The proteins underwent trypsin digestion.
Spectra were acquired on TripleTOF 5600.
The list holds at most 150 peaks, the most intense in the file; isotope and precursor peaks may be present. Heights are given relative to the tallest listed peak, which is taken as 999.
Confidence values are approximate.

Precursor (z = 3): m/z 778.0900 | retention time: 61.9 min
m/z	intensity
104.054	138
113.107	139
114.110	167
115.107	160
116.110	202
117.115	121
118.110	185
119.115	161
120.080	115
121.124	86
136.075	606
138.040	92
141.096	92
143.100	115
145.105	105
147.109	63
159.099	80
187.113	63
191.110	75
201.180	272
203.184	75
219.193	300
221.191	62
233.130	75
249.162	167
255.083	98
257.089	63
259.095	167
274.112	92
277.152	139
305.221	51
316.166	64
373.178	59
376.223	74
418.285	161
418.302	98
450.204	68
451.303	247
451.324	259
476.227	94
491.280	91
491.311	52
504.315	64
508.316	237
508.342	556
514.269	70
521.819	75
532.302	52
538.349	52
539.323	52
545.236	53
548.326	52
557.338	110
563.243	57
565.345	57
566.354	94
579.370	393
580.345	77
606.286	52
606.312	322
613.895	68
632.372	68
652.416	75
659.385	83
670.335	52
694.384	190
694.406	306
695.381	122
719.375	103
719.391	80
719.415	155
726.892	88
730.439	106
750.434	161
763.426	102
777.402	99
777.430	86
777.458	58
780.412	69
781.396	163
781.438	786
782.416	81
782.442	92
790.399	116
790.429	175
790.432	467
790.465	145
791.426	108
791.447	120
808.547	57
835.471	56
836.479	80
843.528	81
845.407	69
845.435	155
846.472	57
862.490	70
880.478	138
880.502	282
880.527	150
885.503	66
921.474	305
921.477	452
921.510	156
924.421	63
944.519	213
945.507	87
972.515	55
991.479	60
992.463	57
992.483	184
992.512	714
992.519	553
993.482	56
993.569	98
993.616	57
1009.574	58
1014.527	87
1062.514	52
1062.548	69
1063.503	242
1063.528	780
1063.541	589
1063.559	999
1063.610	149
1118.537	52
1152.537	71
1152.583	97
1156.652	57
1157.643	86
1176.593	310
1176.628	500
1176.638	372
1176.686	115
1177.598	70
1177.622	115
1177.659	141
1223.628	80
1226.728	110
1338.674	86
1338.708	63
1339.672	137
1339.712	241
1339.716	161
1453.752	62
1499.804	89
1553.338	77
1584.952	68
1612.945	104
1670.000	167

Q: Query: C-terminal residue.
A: Lysine, K.

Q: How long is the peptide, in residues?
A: Its length is 16 residues.

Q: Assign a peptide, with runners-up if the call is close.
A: (itraq8)-WDIAMAAIYLVSDAGK(itraq8)
Confidence in the match: 0.99

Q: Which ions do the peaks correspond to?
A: 104.054 = M immonium | 113.107 = tag reporter | 114.110 = tag reporter | 115.107 = tag reporter | 116.110 = tag reporter | 117.115 = tag reporter | 118.110 = tag reporter | 119.115 = tag reporter | 136.075 = Y immonium | 376.223 = internal YLV | 451.324 = y(1) | 491.311 = y(2)-NH3 | 508.342 = y(2) | 579.370 = y(3) | 606.312 = b(2) | 694.406 = y(4) | 719.415 = b(3) | 763.426 = y(5)-H2O | 781.438 = y(5) | 782.442 = y(5) 13C | 790.432 = b(4) | 862.490 = y(6)-H2O | 880.502 = y(6) | 921.477 = b(5) | 921.510 = y(15)++ | 992.519 = b(6) | 993.569 = y(7) | 1063.559 = b(7) | 1156.652 = y(8) | 1176.638 = b(8) | 1339.712 = b(9)

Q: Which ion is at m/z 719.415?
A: m/z 719.415 is b(3): the first 3 residues (WDI), charge 1+.

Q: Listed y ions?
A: y1, y2, y3, y4, y5, y6, y7, y8 and y15.